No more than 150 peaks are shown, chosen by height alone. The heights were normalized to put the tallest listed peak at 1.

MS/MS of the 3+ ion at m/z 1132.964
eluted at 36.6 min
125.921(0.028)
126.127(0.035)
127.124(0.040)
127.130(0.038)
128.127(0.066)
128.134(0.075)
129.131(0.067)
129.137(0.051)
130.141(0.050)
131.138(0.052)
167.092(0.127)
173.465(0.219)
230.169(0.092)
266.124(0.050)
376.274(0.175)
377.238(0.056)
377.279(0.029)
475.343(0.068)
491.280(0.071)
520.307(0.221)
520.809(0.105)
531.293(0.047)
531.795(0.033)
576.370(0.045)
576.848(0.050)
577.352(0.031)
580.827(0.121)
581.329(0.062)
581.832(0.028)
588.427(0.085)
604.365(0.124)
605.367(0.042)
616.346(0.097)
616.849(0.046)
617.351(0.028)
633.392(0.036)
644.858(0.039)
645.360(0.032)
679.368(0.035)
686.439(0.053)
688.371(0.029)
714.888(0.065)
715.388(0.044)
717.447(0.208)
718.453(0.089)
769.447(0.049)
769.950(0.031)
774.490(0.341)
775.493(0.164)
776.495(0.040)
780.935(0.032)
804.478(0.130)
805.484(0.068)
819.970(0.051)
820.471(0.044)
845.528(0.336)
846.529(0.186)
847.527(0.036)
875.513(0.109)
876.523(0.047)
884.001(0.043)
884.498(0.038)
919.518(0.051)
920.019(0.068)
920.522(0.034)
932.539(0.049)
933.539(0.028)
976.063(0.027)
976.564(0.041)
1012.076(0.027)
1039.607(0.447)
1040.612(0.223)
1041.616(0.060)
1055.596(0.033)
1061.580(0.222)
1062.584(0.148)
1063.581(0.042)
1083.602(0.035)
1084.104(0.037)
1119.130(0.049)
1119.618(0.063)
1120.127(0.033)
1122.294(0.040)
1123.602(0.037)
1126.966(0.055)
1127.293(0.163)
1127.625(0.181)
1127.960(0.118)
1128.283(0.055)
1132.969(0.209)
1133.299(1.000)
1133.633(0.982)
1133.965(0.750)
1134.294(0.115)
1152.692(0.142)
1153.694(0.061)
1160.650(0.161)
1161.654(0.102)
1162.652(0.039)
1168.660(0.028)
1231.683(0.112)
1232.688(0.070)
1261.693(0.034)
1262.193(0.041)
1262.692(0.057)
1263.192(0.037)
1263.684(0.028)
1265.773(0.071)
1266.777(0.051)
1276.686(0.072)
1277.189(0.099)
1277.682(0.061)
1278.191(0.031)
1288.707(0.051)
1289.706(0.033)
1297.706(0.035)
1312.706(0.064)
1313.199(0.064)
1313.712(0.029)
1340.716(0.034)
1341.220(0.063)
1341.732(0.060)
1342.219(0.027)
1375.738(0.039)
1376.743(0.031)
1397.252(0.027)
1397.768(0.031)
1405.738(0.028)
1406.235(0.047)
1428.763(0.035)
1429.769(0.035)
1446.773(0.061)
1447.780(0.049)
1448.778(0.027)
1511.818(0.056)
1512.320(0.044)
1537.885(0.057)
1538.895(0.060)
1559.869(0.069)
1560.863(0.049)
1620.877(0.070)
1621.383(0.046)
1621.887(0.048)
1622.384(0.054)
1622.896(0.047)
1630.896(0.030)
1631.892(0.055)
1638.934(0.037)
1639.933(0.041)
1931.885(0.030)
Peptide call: [+229.1629]-FNLLSAGEVAGSALAQTGSQLIH[+57.0215]AGELVK[+229.1629], 0.90
Modified residues: a TMT 6/10/11-plex tag on the N-terminus, carbamidomethylation on H23 and a TMT 6/10/11-plex tag on K29
Elemental formula: C145[13C]8H252N38[15N]2O46
Bonds covered: 26 of 28
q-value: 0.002
Order taken from the database: G18-Q20
Identified fragments: y1 (376.274); y2 (475.343); y3 (588.427); y5 (774.490); y6 (845.528); y7 (1039.607); y7^2 (520.307); y8 (1152.692); y8^2 (576.848); y9 (1265.773); y9^2 (633.392); y12 (1537.885); y12^2 (769.447); y13 (1638.934); y13^2 (819.970); y14^2 (884.001); y15^2 (919.518); y16^2 (976.063); y19^2 (1083.602); y20^2 (1119.130); y21^2 (1168.660); y23^2 (1261.693); b1 (377.238); b2 (491.280); b3 (604.365); b4 (717.447); b5 (804.478); b6 (875.513); b7 (932.539); b8 (1061.580); b9 (1160.650); b10 (1231.683); b11 (1288.707); b12 (1375.738); b13 (1446.773); b14 (1559.869); b15 (1630.896); b23^2 (1276.686); b25^2 (1340.716); b13-18 (1428.763); a3 (576.370); a6 (847.527); prec-18^3 (1126.966); prec-17^3 (1127.293); prec^3 (1132.969); int(H[+57.0215]A) (266.124); intact tag (230.169); reporter (126.127); reporter (127.124); reporter (127.130); reporter (128.127); reporter (128.134); reporter (129.131); reporter (129.137); reporter (130.141); reporter (131.138); y1 iso1 (377.279); y7^2 iso1 (520.809); y8^2 iso1 (577.352); b3 iso1 (605.367); b4 iso1 (718.453); y12^2 iso1 (769.950); y5 iso1 (775.493); y5 iso2 (776.495); b5 iso1 (805.484); y13^2 iso1 (820.471); y6 iso1 (846.529); b6 iso1 (876.523); y14^2 iso1 (884.498); y15^2 iso1 (920.019); y15^2 iso2 (920.522); b7 iso1 (933.539); y16^2 iso1 (976.564); y7 iso1 (1040.612); y7 iso2 (1041.616); b8 iso1 (1062.584); b8 iso2 (1063.581); y19^2 iso1 (1084.104); prec-17^3 iso1 (1127.625); prec-17^3 iso2 (1127.960); y8 iso1 (1153.694); b9 iso1 (1161.654); b9 iso2 (1162.652); b10 iso1 (1232.688); y23^2 iso1 (1262.193); y23^2 iso2 (1262.692); y23^2 iso3 (1263.192); y9 iso1 (1266.777); b23^2 iso1 (1277.189); b23^2 iso2 (1277.682); b23^2 iso3 (1278.191); b11 iso1 (1289.706); b25^2 iso1 (1341.220); b25^2 iso2 (1341.732); b12 iso1 (1376.743); b13-18 iso1 (1429.769); b13 iso1 (1447.780); b13 iso2 (1448.778); y12 iso1 (1538.895); b14 iso1 (1560.863); b15 iso1 (1631.892); y13 iso1 (1639.933)

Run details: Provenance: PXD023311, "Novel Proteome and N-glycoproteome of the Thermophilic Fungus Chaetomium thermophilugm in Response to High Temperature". The analysed material came from Thermochaetoides thermophila. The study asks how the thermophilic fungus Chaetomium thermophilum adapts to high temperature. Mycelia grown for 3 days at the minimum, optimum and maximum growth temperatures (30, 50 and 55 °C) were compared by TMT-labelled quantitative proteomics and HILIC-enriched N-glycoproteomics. Recorded for this sample: strain: CGMCC 3.17990; material: mycelium; medium: CCM medium; time: 3 days growth; temperature: 30, 50 and 55 °C mixed in one TMT set; fraction: 4. Proteolysis was carried out with trypsin. Setup: Q Exactive Plus, HCD.